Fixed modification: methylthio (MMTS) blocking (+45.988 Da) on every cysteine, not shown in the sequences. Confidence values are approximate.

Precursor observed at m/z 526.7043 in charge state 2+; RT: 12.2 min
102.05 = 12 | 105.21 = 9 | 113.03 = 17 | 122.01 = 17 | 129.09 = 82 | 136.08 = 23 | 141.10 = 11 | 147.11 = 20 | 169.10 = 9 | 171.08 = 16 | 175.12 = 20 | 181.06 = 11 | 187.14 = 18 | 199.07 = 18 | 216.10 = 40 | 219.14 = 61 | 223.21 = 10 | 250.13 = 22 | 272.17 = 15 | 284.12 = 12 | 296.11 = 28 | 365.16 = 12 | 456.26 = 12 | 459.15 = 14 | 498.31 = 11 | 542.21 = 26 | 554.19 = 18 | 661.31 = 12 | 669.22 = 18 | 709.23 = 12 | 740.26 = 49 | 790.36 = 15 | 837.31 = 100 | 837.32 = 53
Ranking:
1. TNPADEECK, 99%
Modified residues: only the fixed ones; Calculated mass: 1051.3950 Da; Matched intensity: 42%; Backbone bonds with an ion: 6 of 8; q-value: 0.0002
Peak annotations:
102.05,imm. E
147.11,y(1)
199.07,b(2)-NH3
216.10,b(2)
284.12,internal-PAD
296.11,y(2)
542.21,internal-PADEE
554.19,y(4)
669.22,y(5)
740.26,y(6)
837.31,y(7)

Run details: Species of origin: Arabidopsis thaliana. The study asks whether pseudouridine marks inherited germline small RNAs in Arabidopsis and mouse. This proteomics part immunoprecipitates GFP-tagged NHP2, a cofactor of the pseudouridine synthase DKC1, from Arabidopsis plants and compares it with control immunoprecipitations from wild-type Col-0 plants to find interacting proteins such as Argonautes. Sample details: extract: anti-GFP immunoprecipitation. The proteins were cleaved with trypsin. MS instrument: Orbitrap Exploris 480.